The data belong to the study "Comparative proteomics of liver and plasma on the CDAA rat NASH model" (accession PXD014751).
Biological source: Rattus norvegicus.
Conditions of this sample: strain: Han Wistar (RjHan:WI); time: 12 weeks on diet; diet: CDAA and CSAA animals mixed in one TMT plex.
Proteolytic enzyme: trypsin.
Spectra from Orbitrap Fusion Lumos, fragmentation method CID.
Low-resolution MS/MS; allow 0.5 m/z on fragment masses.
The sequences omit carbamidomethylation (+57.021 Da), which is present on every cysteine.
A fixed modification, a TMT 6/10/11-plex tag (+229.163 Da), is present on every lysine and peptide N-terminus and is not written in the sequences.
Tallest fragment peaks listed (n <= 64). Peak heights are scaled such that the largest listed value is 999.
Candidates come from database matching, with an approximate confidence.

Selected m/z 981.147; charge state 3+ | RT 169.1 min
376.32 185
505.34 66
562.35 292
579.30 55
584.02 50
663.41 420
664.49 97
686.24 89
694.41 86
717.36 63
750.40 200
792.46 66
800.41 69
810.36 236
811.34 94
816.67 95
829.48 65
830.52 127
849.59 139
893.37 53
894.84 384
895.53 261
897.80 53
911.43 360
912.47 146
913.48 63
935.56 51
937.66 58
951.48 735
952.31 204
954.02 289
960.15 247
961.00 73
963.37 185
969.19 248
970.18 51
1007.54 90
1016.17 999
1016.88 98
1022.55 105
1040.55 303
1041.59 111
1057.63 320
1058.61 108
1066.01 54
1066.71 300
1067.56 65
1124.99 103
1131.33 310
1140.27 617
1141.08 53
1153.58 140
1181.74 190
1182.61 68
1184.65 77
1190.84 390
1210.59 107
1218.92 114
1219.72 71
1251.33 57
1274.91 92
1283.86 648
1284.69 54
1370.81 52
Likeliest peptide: VIHN[Deamidated]EFTLGEECELETM[Oxidation]TGEK
Assignment confidence: probable
Lower-ranked matches: none close
PTMs: deamidation on N4 and oxidation on M17
Molecular formula: C120[13C]8H203N27[15N]2O45S2
Matched intensity: 68%
Bonds covered: 14 of 20
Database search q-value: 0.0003
Precursor neutral mass: 2940.419 Da
Stretches of unproven order: V1-H3, E5-L8, G9-E10
Assigned peaks: 376.32 y1 +K, 505.34 y2 +E, 562.35 y3 +G, 663.41 y4 +T, 810.36 y5 +M[Oxidation], 911.43 y6 +T, 1040.55 y7 +E, 1153.58 y8 +L, 1124.99 y17^2, 579.30 b3 +VIH, 694.41 b4 +N[Deamidated], 1184.65 b8, 1370.81 b10 +GE, 686.24 b10^2, 750.40 b11^2 +E, 830.52 b12^2 +C, 894.84 b13^2 +E, 951.48 b14^2 +L, 1016.17 b15^2 +E, 1066.71 b16^2 +T, 1140.27 b17^2 +M[Oxidation], 1190.84 b18^2 +T, 1218.92 b19^2 +G, 1283.86 b20^2 +E, 792.46 y5-H2O, 893.37 y6-H2O, 1022.55 y7-H2O, 1057.63 b16-H2O^2, 664.49 y4 13C, 811.34 y5 13C, 912.47 y6 13C, 1041.59 y7 13C